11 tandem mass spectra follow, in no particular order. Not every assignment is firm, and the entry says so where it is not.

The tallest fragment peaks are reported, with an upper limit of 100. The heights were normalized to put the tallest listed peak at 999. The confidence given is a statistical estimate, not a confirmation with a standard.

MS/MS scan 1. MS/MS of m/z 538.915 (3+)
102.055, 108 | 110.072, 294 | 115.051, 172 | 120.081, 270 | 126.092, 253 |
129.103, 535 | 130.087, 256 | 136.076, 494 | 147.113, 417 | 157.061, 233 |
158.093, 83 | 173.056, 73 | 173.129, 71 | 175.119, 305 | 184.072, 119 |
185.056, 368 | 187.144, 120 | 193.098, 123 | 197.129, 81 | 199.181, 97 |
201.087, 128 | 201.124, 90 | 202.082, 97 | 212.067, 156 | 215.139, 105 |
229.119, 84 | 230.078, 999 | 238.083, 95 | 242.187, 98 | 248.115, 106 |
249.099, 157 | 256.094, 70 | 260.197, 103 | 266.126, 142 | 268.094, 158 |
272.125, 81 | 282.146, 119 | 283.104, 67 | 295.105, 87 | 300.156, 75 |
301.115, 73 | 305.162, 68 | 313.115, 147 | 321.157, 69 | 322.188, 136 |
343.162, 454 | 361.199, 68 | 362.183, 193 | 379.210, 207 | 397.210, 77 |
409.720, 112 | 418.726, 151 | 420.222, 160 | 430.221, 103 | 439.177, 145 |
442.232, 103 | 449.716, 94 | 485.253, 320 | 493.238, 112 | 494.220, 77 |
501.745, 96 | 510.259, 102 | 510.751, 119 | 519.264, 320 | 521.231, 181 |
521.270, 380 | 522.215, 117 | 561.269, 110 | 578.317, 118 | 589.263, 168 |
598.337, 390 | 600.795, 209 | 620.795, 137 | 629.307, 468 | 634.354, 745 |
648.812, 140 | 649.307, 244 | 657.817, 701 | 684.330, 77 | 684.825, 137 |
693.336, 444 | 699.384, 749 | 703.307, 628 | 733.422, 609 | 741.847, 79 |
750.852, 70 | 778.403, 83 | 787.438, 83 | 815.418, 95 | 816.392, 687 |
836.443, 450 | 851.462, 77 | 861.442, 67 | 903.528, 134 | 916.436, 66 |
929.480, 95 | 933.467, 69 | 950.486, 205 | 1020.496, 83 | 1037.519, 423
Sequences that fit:
#1 NN[+0.9840]AGGYSNHTLYFR - highly likely, 85%
#2 N[+0.9840]NAGGYSNHTLYFR - less likely, 15%
Positional isomers that this scan does not fully resolve.
Molecular formula: C71H99N21O23
Calculated mass: 1613.7223 Da
Order taken from the database: none
Ions assigned, assuming the first:
b2 230.078
y5 699.384
y11++ 657.817
immonium Y 136.076
y10++ 629.307
y6 836.443
y12++ 693.336
y8 1037.519
y4 598.337
y8++ 519.264
y3 485.253
y1 175.119
immonium H 110.072
immonium F 120.081
y11-NH3++ 649.307
y9++ 600.795
y7 950.486
int(GG) 115.051
b2-H2O 212.067
y6++ 418.726
y11-H2O++ 648.812
y12-NH3++ 684.825
y10-NH3++ 620.795
y2 322.188
int(TL-CO) 187.144
y8-NH3++ 510.751
y6-H2O++ 409.720
int(TL) 215.139
y8-H2O++ 510.259
a2 202.082
y8-NH3 1020.496
y1-NH3 158.093
int(TL-H2O) 197.129
y13-H2O++ 741.847
y12-H2O++ 684.330
b3 301.115
y13++ 750.852
y7-NH3 933.467
y2-NH3 305.162
b3-H2O 283.104

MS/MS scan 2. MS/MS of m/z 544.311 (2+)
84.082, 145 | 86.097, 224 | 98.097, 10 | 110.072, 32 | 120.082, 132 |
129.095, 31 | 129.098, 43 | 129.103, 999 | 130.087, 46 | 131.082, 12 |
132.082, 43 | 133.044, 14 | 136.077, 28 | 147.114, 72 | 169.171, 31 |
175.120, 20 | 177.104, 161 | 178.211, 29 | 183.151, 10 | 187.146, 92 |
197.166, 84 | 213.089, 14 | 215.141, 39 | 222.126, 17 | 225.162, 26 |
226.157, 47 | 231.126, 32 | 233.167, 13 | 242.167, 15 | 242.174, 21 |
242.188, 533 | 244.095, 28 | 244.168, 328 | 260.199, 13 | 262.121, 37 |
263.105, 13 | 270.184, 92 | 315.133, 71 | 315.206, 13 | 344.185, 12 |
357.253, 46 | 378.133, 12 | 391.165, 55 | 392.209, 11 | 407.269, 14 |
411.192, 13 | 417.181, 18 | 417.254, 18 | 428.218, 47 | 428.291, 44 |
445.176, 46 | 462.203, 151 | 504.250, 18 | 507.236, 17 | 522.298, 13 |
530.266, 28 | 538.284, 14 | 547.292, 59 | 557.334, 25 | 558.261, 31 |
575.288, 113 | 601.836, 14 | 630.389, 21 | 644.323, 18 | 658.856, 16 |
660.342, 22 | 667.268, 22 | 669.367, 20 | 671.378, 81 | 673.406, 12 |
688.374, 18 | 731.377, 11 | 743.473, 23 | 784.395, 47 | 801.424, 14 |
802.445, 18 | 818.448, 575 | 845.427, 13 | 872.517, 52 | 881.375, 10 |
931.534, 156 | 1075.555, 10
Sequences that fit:
#1 [+42.0106]-LIN[+0.9840]KM[+15.9949]AIPK via the M+1 peak - highly likely, 90%
Molecular formula: C49H87N11O14S
Calculated mass: 1085.6155 Da
Order taken from the database: N3-M5
Ions assigned:
y1-H2O 129.103
y7 818.448
y2 244.168
immonium L/I 86.097
y8 931.534
int(N[+0.9840]KM[+15.9949]A) 462.203
immonium K-NH3 84.082
y1 147.114
int(N[+0.9840]KM[+15.9949]) 391.165
y2-H2O 226.157
y1-NH3 130.087
y3 357.253
y4 428.291
int(IN[+0.9840]KM[+15.9949]) 504.250
y7-NH3 801.424

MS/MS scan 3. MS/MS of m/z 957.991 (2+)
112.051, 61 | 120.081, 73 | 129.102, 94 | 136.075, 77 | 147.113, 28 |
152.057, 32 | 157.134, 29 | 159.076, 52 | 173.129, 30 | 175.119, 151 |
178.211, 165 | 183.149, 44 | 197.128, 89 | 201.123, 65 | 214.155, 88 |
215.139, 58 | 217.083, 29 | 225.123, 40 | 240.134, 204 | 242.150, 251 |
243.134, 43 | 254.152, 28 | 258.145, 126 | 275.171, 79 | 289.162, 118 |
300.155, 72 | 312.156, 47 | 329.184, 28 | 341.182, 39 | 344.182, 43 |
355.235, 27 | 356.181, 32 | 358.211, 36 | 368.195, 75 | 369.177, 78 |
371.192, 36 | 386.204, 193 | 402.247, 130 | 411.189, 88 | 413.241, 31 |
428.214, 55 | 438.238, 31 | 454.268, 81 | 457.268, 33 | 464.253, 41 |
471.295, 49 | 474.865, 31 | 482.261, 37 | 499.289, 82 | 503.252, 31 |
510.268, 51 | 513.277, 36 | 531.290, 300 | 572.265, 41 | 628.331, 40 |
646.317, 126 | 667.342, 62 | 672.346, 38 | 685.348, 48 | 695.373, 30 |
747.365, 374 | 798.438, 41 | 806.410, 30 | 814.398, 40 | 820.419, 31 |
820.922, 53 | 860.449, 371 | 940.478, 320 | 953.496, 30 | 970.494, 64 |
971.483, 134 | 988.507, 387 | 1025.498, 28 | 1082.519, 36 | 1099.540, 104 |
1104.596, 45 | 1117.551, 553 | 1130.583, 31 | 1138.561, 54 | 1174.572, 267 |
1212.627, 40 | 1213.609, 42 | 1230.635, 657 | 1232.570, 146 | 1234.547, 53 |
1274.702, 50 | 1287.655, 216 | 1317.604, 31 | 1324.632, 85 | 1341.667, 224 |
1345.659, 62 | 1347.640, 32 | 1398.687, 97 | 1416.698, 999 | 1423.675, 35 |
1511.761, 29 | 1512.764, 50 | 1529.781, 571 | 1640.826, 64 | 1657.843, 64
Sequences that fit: no confident match

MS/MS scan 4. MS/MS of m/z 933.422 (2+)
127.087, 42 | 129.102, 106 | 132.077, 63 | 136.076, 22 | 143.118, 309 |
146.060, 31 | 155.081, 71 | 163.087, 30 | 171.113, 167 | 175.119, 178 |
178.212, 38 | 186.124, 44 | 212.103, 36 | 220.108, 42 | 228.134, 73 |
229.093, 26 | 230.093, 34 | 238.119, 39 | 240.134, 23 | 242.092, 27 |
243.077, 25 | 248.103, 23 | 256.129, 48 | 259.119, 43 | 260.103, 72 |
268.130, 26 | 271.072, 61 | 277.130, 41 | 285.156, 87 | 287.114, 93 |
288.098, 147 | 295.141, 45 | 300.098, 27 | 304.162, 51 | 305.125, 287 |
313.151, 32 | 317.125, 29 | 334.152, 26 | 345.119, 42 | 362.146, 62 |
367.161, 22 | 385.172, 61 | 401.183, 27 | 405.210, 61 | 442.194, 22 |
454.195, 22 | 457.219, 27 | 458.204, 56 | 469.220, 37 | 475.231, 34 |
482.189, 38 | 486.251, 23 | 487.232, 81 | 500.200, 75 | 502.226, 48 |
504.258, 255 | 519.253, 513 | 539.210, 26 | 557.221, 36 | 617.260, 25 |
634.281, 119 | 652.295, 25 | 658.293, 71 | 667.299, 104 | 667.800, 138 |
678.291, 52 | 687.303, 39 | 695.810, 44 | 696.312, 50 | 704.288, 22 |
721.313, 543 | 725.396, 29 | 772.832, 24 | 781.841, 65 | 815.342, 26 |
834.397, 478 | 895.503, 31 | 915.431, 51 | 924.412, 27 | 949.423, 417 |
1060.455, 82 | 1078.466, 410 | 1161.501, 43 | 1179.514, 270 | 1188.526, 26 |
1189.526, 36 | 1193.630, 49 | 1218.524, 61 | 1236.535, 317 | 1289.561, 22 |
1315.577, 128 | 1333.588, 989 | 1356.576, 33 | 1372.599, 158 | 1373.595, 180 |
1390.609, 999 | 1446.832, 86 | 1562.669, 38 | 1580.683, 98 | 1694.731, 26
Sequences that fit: no peptide assigned

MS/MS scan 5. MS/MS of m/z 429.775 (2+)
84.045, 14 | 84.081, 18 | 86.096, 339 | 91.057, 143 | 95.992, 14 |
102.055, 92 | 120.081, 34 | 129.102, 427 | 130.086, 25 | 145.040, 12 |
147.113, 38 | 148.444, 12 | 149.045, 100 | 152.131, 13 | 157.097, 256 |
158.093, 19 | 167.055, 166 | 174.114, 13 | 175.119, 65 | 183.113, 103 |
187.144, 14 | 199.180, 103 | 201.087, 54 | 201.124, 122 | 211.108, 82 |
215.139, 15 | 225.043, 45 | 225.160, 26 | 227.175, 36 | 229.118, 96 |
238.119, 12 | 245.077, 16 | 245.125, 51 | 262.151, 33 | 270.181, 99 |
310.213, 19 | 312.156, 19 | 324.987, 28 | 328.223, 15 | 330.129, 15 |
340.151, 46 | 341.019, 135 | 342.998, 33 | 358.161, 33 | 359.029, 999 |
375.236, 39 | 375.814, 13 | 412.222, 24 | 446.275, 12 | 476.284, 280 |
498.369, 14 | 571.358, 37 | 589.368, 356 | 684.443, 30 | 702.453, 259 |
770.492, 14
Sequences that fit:
#1 [+42.0106]-ILLTLSR via the M+1 peak - highly likely, 90%
Molecular formula: C39H72N10O11
Calculated mass: 856.5382 Da
Order taken from the database: none
Ions assigned:
y5 589.368
immonium L/I 86.096
y4 476.284
y6 702.453
y1 175.119
y2-NH3 245.125
y3 375.236
y5-H2O 571.358
y2 262.151
y6-H2O 684.443
int(LLT-H2O) 310.213
y1-NH3 158.093
int(LLT) 328.223

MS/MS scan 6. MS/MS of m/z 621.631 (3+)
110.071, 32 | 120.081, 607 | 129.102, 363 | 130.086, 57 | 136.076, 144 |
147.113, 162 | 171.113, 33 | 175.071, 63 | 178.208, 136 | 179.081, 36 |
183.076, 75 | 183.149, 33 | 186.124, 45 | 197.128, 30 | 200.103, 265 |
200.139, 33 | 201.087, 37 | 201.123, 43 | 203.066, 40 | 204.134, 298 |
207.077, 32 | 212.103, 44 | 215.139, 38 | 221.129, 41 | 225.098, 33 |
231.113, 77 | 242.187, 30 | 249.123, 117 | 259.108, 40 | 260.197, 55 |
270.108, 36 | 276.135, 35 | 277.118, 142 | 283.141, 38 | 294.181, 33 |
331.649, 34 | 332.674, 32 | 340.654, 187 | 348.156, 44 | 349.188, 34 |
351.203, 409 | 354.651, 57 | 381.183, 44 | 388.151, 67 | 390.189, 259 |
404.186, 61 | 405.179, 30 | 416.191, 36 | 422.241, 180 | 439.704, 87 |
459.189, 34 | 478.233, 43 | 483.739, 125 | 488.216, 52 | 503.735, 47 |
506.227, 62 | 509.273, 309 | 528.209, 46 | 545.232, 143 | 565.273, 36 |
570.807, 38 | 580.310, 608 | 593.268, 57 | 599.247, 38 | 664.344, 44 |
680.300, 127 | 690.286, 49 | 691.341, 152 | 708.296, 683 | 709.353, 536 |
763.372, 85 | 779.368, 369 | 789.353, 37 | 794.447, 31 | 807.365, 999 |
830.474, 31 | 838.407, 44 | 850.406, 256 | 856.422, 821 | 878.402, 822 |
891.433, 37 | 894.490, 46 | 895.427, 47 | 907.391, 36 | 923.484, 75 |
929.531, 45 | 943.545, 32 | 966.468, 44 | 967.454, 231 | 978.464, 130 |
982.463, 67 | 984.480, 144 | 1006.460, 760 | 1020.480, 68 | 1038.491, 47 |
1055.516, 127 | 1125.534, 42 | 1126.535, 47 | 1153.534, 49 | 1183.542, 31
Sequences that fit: not identified

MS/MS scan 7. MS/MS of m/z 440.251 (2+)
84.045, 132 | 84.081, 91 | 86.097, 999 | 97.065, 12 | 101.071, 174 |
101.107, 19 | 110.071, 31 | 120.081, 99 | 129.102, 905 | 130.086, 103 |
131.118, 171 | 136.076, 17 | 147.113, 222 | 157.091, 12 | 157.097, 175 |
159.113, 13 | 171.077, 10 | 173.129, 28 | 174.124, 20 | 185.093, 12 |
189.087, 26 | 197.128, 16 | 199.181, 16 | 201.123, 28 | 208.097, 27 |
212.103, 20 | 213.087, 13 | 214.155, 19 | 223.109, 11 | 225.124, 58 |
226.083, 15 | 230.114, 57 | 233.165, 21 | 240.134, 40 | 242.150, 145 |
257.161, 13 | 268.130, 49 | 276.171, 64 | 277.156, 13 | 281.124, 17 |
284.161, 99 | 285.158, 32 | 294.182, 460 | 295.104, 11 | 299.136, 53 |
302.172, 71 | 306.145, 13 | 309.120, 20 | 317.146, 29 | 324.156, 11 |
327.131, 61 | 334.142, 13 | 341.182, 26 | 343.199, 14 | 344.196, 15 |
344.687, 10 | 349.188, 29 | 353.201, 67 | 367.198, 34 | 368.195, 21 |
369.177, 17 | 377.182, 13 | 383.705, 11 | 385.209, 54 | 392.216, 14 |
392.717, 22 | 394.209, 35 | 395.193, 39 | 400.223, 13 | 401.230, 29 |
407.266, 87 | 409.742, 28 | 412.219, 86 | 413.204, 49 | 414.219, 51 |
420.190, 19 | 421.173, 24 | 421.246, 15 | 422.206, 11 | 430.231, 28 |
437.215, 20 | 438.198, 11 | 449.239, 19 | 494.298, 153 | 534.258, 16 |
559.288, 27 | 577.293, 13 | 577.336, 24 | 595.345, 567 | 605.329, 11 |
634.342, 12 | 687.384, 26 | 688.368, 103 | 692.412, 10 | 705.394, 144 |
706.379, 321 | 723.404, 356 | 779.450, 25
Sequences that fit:
#1 [+42.0106]-LQTSIFK via the M+1 peak - highly likely, 90%
Molecular formula: C41H67N9O12
Calculated mass: 877.4909 Da
Order taken from the database: none
Ions assigned:
immonium L/I 86.097
y1-H2O 129.102
y5 595.345
y2 294.182
y6 723.404
y6-NH3 706.379
y1 147.113
immonium Q 101.071
y4 494.298
y6-H2O 705.394
immonium Q-NH3 84.045
y1-NH3 130.086
b2 284.161
immonium F 120.081
immonium K-NH3 84.081
y3 407.266
int(TSI) 302.172
y6-H2O++ 353.201
y2-H2O 276.171
int(QT) 230.114
b3 385.209
int(QTS-H2O) 299.136
b3-H2O 367.198
int(QTS) 317.146
int(QTSI) 430.231
int(SI) 201.123
int(SI-CO) 173.129
int(TS) 189.087
y5-H2O 577.336
int(QT-H2O) 212.103
int(TSIF) 449.239
immonium K 101.107
y2-NH3 277.156
int(TS-H2O) 171.077

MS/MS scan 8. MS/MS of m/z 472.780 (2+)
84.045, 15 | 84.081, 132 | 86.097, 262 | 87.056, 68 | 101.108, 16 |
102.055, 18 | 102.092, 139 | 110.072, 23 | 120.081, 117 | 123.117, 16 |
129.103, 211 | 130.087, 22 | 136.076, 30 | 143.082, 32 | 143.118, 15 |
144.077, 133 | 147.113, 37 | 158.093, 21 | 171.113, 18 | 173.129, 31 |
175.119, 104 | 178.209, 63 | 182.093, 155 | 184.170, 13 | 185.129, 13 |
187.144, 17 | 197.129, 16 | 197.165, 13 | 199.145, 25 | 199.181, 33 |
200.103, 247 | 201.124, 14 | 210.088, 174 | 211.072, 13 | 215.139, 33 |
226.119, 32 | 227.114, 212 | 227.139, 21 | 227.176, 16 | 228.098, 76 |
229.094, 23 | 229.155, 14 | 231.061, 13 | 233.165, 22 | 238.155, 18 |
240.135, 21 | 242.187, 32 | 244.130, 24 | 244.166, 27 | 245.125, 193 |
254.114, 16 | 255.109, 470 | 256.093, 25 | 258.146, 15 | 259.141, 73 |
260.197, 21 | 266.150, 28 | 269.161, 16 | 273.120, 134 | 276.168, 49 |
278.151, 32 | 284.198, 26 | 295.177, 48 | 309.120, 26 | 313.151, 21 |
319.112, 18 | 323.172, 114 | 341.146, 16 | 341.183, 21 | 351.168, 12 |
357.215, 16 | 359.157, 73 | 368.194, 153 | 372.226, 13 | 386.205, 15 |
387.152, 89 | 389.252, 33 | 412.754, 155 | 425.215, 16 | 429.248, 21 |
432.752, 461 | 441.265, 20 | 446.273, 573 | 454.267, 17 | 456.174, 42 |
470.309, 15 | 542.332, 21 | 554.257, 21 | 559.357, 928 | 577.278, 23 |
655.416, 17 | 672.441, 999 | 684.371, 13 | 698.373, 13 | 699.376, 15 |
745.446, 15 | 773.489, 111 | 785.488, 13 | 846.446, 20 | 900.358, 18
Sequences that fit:
#1 [+42.0106]-Q[+0.9840]TIINKGK - more likely than not, 65%
#2 [+42.0106]-QTIINKGK via the M+1 peak - less likely, 25%
A deamidated peptide is hard to tell from a heavier isotope of the unmodified one.
Ions assigned, assuming the first:
y6 672.441
y5 559.357
y4 446.273
immonium L/I 86.097
y1-H2O 129.103
immonium K-NH3 84.081
y7 773.489
immonium N 87.056
y1 147.113
y1-NH3 130.087
y4-NH3 429.248
y5-NH3 542.332
y6-NH3 655.416
immonium K 101.108

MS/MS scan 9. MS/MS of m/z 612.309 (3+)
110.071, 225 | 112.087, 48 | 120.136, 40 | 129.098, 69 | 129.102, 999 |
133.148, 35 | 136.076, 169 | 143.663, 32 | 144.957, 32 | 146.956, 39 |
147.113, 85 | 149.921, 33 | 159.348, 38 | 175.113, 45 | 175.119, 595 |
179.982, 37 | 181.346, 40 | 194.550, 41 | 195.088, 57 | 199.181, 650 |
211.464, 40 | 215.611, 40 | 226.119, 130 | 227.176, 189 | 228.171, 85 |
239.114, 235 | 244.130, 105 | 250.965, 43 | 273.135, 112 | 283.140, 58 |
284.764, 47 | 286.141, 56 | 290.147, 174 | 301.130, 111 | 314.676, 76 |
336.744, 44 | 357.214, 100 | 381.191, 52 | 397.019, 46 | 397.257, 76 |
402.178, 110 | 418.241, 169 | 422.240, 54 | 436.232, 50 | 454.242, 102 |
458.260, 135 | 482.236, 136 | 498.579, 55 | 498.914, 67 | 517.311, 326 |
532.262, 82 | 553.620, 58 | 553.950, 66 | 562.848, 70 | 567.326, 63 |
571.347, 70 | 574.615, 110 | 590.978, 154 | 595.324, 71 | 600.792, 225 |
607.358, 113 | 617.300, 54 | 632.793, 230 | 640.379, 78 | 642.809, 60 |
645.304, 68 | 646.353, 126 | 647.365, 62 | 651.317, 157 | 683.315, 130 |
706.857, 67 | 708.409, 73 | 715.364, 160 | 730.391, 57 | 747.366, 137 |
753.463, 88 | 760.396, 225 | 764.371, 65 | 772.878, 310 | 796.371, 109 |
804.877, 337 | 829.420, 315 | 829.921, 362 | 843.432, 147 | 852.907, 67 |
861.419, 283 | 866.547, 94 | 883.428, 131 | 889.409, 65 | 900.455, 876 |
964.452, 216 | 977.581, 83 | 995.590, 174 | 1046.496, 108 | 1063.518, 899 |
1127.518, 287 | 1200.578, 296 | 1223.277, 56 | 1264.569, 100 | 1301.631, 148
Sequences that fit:
#1 ILDKTHYGM[+15.9949]NEVKDR - almost certain, 99%
Molecular formula: C78H127N23O26S
Calculated mass: 1833.9043 Da
Order taken from the database: G8-M9
Ions assigned:
y9-CH4SO 1063.518
y8-CH4SO 900.455
a2 199.181
y1 175.119
y14-CH4SO++ isotope 829.921
y13++ 804.877
y4 517.311
y14-CH4SO++ 829.420
y13-CH4SO++ 772.878
y10-CH4SO 1200.578
y9 1127.518
y14++ 861.419
y10++ 632.793
y10-CH4SO++ 600.792
immonium H 110.071
y6 760.396
y8 964.452
b2 227.176
y2 290.147
immonium Y 136.076
y3 418.241
y12-CH4SO++ 715.364
y11-CH4SO++ 651.317
parent-CH4SO+++ 590.978
y11-CH4SO 1301.631
y7-CH4SO 843.432
y12++ 747.366
int(DKTH) 482.236
int(LDKT) 458.260
y11++ 683.315
y5 646.353
int(THY) 402.178
y14+++ 574.615
y13-NH3++ 796.371
y10 1264.569
int(LDK) 357.214
y5-H2O++ 314.676
b6 708.409
b5 571.347
y14-NH3++ 852.907
y12+++ isotope 498.914
y5 isotope 647.365
y12+++ 498.579
immonium R-NH3 112.087

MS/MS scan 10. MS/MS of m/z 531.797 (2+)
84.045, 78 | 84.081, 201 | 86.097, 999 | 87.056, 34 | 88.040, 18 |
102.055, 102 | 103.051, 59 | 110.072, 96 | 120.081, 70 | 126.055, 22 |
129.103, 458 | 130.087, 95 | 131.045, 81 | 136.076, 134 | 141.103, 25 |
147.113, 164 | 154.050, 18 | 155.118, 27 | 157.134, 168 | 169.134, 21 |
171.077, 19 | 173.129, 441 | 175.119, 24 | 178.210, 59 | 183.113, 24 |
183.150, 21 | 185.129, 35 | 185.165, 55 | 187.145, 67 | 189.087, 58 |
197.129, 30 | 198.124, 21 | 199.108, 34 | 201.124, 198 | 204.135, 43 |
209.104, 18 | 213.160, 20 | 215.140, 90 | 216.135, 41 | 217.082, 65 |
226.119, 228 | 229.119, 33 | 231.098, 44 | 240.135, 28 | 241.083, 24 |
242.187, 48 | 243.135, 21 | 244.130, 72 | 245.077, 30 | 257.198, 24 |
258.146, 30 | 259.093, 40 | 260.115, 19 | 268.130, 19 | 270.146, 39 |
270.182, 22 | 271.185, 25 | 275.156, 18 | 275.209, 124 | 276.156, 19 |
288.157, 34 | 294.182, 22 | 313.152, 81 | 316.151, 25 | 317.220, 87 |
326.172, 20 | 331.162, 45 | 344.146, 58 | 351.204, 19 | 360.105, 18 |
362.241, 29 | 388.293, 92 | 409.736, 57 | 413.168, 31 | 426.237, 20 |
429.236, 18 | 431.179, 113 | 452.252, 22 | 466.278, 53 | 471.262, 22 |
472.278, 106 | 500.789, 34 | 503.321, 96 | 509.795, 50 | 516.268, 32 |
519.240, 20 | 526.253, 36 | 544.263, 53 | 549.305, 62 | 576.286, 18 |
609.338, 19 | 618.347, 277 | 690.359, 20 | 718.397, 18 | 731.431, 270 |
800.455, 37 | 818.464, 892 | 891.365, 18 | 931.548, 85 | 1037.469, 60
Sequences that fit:
#1 [+42.0106]-SLSIDDLKK via the M+2 peak - highly likely, 90%
Molecular formula: C46H81N11O17
Calculated mass: 1059.5812 Da
Order taken from the database: none
Ions assigned:
immonium L/I 86.097
y7 818.464
y1-H2O 129.103
int(LS-CO) 173.129
y5 618.347
y6 731.431
immonium K-NH3 84.081
int(LS) 201.124
y1 147.113
y2 275.209
int(SIDD) 431.179
a1 102.055
y4 503.321
y1-NH3 130.087
y3 388.293
a2 215.140
y8 931.548
int(IDD) 344.146
y7++ 409.736
y8++ 466.278
int(LK) 242.187
y7-H2O 800.455
int(ID) 229.119
int(SID) 316.151
int(LS-H2O) 183.113
y2-H2O 257.198
b2 243.135
int(LSID) 429.236
immonium D 88.040

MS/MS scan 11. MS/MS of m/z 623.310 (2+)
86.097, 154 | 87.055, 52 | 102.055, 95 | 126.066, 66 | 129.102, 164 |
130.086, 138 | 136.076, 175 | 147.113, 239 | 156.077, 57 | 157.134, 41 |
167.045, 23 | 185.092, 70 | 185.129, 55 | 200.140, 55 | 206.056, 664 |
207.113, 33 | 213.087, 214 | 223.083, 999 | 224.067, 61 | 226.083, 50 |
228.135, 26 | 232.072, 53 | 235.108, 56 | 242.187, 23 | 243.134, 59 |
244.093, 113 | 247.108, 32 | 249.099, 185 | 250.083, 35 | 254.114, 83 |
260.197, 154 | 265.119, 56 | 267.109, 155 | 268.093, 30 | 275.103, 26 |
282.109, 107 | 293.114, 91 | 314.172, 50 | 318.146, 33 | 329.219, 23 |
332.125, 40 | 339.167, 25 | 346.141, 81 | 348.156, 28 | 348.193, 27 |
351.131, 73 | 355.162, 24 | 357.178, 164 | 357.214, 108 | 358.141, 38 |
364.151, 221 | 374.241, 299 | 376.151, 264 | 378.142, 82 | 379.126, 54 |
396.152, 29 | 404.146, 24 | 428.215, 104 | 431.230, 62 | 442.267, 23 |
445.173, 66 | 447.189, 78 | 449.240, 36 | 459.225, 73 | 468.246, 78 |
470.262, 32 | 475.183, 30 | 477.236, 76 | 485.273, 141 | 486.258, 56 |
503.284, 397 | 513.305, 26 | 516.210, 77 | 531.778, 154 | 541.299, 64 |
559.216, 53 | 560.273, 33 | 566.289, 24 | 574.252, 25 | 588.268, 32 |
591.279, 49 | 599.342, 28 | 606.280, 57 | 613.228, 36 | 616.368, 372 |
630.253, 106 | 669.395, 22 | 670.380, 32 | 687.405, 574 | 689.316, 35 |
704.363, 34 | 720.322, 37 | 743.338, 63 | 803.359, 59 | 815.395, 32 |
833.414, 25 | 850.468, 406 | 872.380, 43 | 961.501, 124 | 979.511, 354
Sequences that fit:
#1 [+42.0106]-E[-18.0106]YQNALNKNK - highly likely, 90%
Molecular formula: C54H84N16O18
Calculated mass: 1244.6149 Da
Order taken from the database: E1-Q3, N7-N9
Ions assigned:
y1 147.113
immonium Y 136.076
y1-H2O 129.102
immonium L/I 86.097
y1-NH3 130.086
b5 630.253
b3 445.173
b6 743.338
b4 559.216
immonium N 87.055
b5-NH3 613.228

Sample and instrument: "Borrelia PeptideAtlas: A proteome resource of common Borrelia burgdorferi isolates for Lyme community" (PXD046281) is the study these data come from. The sample material stems from Borreliella burgdorferi.